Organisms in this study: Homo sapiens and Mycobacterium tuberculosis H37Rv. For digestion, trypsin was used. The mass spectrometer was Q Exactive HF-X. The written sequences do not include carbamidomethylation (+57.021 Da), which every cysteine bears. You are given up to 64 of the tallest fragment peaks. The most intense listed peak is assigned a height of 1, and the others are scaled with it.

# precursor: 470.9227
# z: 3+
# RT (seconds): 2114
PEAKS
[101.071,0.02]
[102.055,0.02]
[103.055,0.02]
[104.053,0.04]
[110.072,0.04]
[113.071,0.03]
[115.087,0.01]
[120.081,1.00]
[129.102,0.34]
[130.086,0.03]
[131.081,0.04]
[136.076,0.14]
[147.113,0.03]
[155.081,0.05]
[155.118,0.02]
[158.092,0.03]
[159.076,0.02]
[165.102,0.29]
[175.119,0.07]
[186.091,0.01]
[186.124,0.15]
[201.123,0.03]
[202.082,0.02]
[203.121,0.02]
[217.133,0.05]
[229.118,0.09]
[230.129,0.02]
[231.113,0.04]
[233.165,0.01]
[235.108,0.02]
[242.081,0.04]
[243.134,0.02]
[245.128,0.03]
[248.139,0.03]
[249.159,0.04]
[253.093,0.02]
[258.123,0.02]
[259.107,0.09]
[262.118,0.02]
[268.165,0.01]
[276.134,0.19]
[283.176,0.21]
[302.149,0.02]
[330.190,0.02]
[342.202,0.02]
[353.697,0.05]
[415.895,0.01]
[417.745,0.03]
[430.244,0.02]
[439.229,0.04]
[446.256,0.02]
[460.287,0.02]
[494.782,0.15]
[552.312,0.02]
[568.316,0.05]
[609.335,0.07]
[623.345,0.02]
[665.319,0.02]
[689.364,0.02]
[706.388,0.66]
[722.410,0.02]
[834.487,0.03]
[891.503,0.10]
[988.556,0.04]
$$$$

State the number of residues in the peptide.
Number of residues: 12.

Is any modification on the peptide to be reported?
No, none to report.

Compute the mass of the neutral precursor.
1409.746 Da, which is the difference m/z − 1.00728 multiplied by 3.

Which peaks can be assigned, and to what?
101.071 is Q immonium | 120.081 is F immonium | 136.076 is Y immonium | 155.081 is int(PG) | 158.092 is y1-17 | 175.119 is y1 | 186.124 is int(GK) | 217.133 is int(FP-28) | 245.128 is int(FP) | 248.139 is a2 | 258.123 is b2-18 | 259.107 is b2-17 | 268.165 is int(PGI) | 276.134 is b2 | 283.176 is int(PGK) | 302.149 is int(FPG) | 330.190 is y9^3 | 353.697 is y6^2 | 417.745 is y7^2 | 430.244 is int(FPGK) | 439.229 is y3 | 446.256 is y8^2 | 494.782 is y9^2 | 552.312 is y4 | 568.316 is y10^2 | 609.335 is y5 | 623.345 is y11-18^2 | 689.364 is y6-17 | 706.388 is y6 | 834.487 is y7 | 891.503 is y8 | 988.556 is y9

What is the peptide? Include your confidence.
{"FQFPGKPGIYTR": 0.99}